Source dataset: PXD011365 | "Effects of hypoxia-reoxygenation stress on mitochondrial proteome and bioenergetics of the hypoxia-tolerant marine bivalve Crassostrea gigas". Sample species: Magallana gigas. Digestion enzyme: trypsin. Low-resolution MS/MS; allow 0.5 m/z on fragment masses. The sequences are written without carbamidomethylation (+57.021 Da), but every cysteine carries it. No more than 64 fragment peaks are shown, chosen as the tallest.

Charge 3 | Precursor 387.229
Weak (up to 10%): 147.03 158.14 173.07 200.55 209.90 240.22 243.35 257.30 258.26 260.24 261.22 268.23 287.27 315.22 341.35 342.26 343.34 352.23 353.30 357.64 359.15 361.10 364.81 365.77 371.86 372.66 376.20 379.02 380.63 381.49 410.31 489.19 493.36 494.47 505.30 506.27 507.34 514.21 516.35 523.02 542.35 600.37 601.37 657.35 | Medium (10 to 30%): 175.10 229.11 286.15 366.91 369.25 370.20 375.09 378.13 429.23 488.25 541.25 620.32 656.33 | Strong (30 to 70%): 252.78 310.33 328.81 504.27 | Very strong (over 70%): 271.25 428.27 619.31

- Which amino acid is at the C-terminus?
  Lysine, i.e. K.

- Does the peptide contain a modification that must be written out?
  Modifications to report: none.

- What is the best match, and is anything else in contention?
  KGEIIDPFIK
How sure: 0.99

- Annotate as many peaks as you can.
  147.03 y(1) | 252.78 y(4)^2+ | 260.24 y(2) | 271.25 b(5)^2+ | 310.33 y(5)^2+ | 315.22 b(3) | 328.81 b(6)^2+ | 366.91 y(6)^2+ | 428.27 b(4) | 429.23 b(4) M+1 | 488.25 y(8)^2+ | 504.27 y(4) | 505.30 y(4) M+1 | 516.35 y(9)^2+ | 541.25 b(5) | 542.35 b(5) M+1 | 619.31 y(5) | 620.32 y(5) M+1 | 656.33 b(6) | 657.35 b(6) M+1

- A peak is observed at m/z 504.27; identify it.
  For m/z 504.27, the assignment is y(4): the last 4 residues (PFIK), charge 1+.

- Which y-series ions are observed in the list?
  y1, y2, y4, y5, y6, y8 and y9.

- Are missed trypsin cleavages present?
  Yes; the enzyme missed 1, after K1.